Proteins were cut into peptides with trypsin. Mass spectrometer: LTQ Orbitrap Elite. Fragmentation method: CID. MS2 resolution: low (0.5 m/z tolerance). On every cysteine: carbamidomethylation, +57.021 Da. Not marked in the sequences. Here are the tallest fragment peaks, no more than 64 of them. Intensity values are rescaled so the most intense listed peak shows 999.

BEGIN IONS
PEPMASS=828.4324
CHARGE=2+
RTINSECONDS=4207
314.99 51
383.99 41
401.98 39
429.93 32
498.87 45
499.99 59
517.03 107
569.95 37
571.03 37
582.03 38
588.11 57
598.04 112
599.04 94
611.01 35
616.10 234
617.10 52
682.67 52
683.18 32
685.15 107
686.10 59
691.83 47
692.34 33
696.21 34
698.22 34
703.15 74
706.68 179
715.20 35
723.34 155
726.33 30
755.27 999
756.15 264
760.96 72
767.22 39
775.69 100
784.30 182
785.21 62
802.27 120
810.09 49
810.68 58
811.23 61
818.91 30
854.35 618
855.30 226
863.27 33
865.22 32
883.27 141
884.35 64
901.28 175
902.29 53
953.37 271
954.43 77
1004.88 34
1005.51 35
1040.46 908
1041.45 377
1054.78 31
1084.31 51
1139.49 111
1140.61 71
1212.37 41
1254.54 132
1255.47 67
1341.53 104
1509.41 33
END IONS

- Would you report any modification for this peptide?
  Modifications to report: none.

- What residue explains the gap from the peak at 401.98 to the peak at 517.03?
  Gap: 115.05 | Match: aspartate (D) | Residue mass: 115.03

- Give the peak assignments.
  y3 at 314.99, y7 at 755.27, y8 at 854.35, y9 at 953.37, y10 at 1040.46, y11 at 1139.49, y12 at 1254.54, y13^2 at 691.83, b3 at 401.98, b4 at 517.03, b5 at 616.10, b6 at 703.15, b7 at 802.27, b8 at 901.28, b11 at 1212.37, b12 at 1341.53, b3-18 at 383.99, b4-17 at 499.99, b5-18 at 598.04, b6-18 at 685.15, b7-18 at 784.30, b8-18 at 883.27, a5 at 588.11, b5 iso1 at 617.10, y7 iso1 at 756.15, y8 iso1 at 855.30, b8 iso1 at 902.29, y9 iso1 at 954.43, y10 iso1 at 1041.45, y11 iso1 at 1140.61, y12 iso1 at 1255.47

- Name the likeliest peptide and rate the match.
  WSQDVSVVPTLEPAK 99%

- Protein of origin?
  Phosphatase PAP2 family protein (ELH90_20560, A0A7M3DYT3, Rhizobium leguminosarum), residues 237 to 251; it is shared, with other genes numbering 15.

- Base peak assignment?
  m/z 755.27 represents y7, namely the last 7 residues (PTLEPAK), charge 1+.